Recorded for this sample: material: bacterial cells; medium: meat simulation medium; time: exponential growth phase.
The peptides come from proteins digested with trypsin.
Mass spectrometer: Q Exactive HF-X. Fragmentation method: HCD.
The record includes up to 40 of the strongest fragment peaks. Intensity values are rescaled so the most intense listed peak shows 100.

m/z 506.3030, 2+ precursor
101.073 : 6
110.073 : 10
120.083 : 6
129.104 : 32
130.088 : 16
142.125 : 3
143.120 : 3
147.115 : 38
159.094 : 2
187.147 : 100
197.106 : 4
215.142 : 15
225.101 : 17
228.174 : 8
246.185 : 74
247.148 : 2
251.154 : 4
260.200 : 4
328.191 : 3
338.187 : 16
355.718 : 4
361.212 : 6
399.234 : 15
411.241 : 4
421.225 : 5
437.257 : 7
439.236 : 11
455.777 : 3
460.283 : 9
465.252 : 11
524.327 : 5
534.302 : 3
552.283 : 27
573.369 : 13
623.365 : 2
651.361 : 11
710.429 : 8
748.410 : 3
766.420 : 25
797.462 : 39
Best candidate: TISHLVDVK
P(correct): 0.99
Other contenders: nothing close
Formula: C45H78N12O14 | Monoisotopic mass: 1010.5760 Da | Precursor mass error: +15.2 ppm | Share of listed intensity explained: 87% | From protein: Large ribosomal subunit protein uL30 (rpmD, A0A2R7ZU34) | Location: 49-57 | Termini: one end was not made by the enzyme
Fragment matches: 147.115 is y1, 246.185 is y2, 361.212 is y3, 460.283 is y4, 573.369 is y5, 710.429 is y6, 355.718 is y6^2+, 797.462 is y7, 399.234 is y7^2+, 455.777 is y8^2+, 215.142 is b2, 439.236 is b4, 766.420 is b7, 129.104 is y1-H2O, 130.088 is y1-NH3, 228.174 is y2-H2O, 421.225 is b4-H2O, 748.410 is b7-H2O, 187.147 is a2, 411.241 is a4, 197.106 is int. SH-CO, 225.101 is int. SH, 251.154 is int. HL, 328.191 is int. LVD, 338.187 is int. ISH, 437.257 is int. SHLV, 465.252 is int. HLVD, 110.073 is immonium H